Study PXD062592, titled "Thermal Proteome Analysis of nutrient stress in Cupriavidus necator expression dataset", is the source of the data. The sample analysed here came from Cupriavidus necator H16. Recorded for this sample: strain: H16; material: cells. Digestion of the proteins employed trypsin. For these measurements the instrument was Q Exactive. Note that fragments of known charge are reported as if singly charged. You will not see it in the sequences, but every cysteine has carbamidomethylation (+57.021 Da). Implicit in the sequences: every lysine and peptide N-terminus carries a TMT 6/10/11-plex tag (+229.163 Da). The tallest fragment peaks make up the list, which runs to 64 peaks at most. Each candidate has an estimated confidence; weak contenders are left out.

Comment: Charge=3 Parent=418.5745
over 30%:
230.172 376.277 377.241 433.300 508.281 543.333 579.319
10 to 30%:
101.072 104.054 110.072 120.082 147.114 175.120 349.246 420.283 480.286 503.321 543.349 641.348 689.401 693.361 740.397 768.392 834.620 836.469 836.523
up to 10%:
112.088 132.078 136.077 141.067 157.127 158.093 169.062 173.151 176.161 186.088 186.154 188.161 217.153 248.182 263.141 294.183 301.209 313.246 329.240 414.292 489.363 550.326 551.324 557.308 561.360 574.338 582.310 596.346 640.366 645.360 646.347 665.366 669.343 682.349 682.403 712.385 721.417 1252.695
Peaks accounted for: 376.277 y1, 433.300 y2, 217.153 y2^2, 561.360 y3, 377.241 b1, 508.281 b2, 579.319 b3, 693.361 b4, 543.349 y3-18, 349.246 a1, 480.286 a2, 551.324 a3, 665.366 a4, 158.093 internal-AN-28, 186.088 internal-AN, 101.072 imm. Q, 104.054 imm. M, 120.082 imm. F, 230.172 whole tag
Best hit: FMANQGK
Estimated probability: 99%
Calculated mass: 1252.7004 Da
Bond coverage: 6 of 6
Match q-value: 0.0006
Organism: Cupriavidus necator
Neutral mass: 1252.702 Da